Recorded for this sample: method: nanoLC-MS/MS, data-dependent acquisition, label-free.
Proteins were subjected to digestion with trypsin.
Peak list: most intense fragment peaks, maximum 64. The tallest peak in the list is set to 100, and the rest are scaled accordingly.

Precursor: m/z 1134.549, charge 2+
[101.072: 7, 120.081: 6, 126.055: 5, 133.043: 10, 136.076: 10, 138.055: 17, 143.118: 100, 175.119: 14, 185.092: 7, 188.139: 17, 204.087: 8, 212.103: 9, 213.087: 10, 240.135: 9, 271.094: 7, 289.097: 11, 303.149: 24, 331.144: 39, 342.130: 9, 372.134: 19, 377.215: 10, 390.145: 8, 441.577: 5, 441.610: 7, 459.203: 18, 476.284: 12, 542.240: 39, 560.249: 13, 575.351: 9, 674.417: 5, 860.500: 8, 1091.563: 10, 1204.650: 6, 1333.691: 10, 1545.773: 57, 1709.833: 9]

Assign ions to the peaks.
{"y_1 +R": 175.119, "y_3 +TT": 377.215, "y_4 +V": 476.284, "y_5 +V": 575.351, "y_6 +V": 674.417, "y_7 +W": 860.500, "y_9 +C[Carbamidomethyl]A": 1091.563, "y_10 +I": 1204.650, "y_11 +E": 1333.691, "y_13 +PD": 1545.773, "b_2 +[Carbamidomethyl]-IC[Carbamidomethyl]": 331.144, "b_3 +Q": 459.203, "b_4 +T": 560.249, "b_4-H2O": 542.240, "a_1": 143.118, "a_2": 303.149, "PD-CO internal": 185.092, "PD internal": 213.087, "C[Carbamidomethyl]Q internal": 289.097, "PDE internal": 342.130, "C[Carbamidomethyl]QT-H2O internal": 372.134, "C[Carbamidomethyl]QT internal": 390.145, "immonium Q": 101.072, "immonium C(cam)": 133.043, "immonium Y": 136.076}

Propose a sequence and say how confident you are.
1. [Carbamidomethyl]-IC[Carbamidomethyl]QTYPDEIC[Carbamidomethyl]AWVVVTTR, probability 90%

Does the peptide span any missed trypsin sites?
None.

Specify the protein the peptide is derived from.
Urinary protein 1 (P81827), residues 42 to 59; it is shared, with other genes numbering 3.

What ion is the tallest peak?
The peak at m/z 143.118 comes from a_1, that is, the first residue (I), charge 1+, minus CO.